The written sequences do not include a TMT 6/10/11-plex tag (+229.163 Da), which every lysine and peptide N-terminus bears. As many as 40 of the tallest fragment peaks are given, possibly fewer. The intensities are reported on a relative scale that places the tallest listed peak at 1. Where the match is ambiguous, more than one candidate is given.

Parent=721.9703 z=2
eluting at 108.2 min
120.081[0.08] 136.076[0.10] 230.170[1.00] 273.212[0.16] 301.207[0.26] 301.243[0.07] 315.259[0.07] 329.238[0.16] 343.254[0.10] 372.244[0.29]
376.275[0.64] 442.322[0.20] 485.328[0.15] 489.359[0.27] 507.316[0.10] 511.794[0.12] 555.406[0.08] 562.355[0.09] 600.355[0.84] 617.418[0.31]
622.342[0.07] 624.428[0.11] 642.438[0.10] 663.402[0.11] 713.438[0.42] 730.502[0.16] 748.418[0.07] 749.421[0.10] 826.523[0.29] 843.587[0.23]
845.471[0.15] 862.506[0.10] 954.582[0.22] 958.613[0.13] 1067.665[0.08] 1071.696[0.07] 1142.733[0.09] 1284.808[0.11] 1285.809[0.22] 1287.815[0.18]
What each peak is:
  376.275 y1
  489.359 y2
  617.418 y3
  730.502 y4
  843.587 y5
  958.613 y6
  1071.696 y7
  1142.733 y8
  301.207 b1
  372.244 b2
  485.328 b3
  600.355 b4
  713.438 b5
  826.523 b6
  954.582 b7
  1067.665 b8
  273.212 a1
  230.170 tag ion
Putative peptide: AALDLIQLK
How sure: 99%
PTMs: only the fixed ones | Calculated monoisotopic mass: 1441.9274 Da | Precursor mass error: -0.9 ppm | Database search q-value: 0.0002 | Protein: Conserved oligomeric Golgi complex subunit 2 (Cog2, Q9VF78) | Location: 172-180 | Protein's organism: Drosophila melanogaster | Precursor neutral mass: 1441.926 Da | Order not fixed by the main ion series: none

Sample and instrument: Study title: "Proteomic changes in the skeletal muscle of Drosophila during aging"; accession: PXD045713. The sample was taken from Drosophila melanogaster. Experimental condition: run type: fraction series; strain: w1118; material: thorax (skeletal muscle), male; mixed conditions: age 1 week and 8 weeks; fraction: 8. The proteins were cleaved with trypsin. Tandem mass spectra were obtained on Orbitrap Fusion by means of HCD fragmentation.